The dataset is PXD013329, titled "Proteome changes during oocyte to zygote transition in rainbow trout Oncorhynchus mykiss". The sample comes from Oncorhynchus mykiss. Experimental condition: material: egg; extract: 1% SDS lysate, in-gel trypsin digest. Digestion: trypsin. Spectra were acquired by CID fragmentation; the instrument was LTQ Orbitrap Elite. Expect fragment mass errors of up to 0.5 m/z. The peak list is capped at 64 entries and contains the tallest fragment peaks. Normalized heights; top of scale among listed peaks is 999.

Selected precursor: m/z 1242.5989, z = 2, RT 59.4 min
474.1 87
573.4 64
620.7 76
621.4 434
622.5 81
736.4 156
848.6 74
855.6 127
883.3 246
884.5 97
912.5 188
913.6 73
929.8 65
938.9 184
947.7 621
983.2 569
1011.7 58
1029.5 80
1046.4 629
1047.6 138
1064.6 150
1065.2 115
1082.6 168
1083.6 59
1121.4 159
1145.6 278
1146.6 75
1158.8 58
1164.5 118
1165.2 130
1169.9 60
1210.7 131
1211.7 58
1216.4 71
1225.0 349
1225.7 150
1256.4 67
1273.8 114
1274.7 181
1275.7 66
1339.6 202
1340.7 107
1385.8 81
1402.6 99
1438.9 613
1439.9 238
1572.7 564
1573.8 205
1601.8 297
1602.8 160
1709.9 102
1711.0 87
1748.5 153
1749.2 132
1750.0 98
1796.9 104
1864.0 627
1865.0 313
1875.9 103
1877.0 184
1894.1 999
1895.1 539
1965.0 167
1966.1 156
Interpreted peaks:
- y5, 621.4
- y6, 736.4
- y7, 883.3
- y8, 1046.4
- y9, 1145.6
- y10, 1274.7
- y11, 1402.6
- y13, 1572.7
- y14, 1709.9
- y14 2+, 855.6
- y15, 1796.9
- y16, 1894.1
- y16 2+, 947.7
- y17, 1965.0
- y17 2+, 983.2
- y19 2+, 1121.4
- y20 2+, 1164.5
- b9, 912.5
- b11, 1082.6
- b12, 1210.7
- b13, 1339.6
- b14, 1438.9
- b15, 1601.8
- b17, 1864.0
- b21 2+, 1169.9
- y8-NH3, 1029.5
- y10-H2O, 1256.4
- y16-H2O, 1875.9
- b6-H2O, 573.4
- b11-H2O or y18 2+, 1064.6
- y5 13C, 622.5
- b9 13C, 913.6
- y8 13C, 1047.6
- b11 13C, 1083.6
- y9 13C, 1146.6
- b12 13C, 1211.7
- y10 13C, 1275.7
- b13 13C, 1340.7
- b14 13C, 1439.9
- y13 13C, 1573.8
- b15 13C, 1602.8
- y14 13C, 1711.0
- b17 13C, 1865.0
- y16 13C, 1895.1
- y17 13C, 1966.1
Likeliest peptide: GVSLYAPSHGLQEVYFDSNSWK
Reliability: 0.99
Formula: C114H162N28O35 | Matched intensity: 82% | Cleavages seen: 15 of 21 | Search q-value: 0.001 | Neutral mass: 2483.183 Da | Order taken from the database: G1-V2, L4-Y5, G10-L11, S18-W21